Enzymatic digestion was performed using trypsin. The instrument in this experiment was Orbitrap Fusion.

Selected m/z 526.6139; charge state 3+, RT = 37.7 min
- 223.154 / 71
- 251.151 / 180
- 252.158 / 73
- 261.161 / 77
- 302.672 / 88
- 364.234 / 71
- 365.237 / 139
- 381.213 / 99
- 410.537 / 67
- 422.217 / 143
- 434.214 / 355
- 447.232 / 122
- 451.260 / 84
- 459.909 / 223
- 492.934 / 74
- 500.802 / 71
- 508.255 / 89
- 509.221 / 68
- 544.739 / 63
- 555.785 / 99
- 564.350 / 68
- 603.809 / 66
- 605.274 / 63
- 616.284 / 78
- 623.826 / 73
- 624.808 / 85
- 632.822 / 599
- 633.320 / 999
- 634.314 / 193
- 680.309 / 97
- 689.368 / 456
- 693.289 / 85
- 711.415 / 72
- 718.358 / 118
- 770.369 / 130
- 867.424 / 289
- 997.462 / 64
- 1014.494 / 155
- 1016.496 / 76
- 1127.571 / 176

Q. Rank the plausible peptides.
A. TVLHIFPHWNWK
Reliability: 99%

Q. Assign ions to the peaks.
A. int(LH-28) at 223.154; int(LH) at 251.151; int(LHI) at 364.234; y9^3 at 422.217; y6^2 at 434.214; y3 at 447.232; b4 at 451.260; y10^3 at 459.909; y11^3 at 492.934; y8-17^2 at 555.785; b5 at 564.350; y4-17 at 616.284; y9^2 at 632.822; y4 at 633.320; y10^2 at 689.368; b6 at 711.415; y5 at 770.369; y6 at 867.424; y7-17 at 997.462; y7 at 1014.494; y8 at 1127.571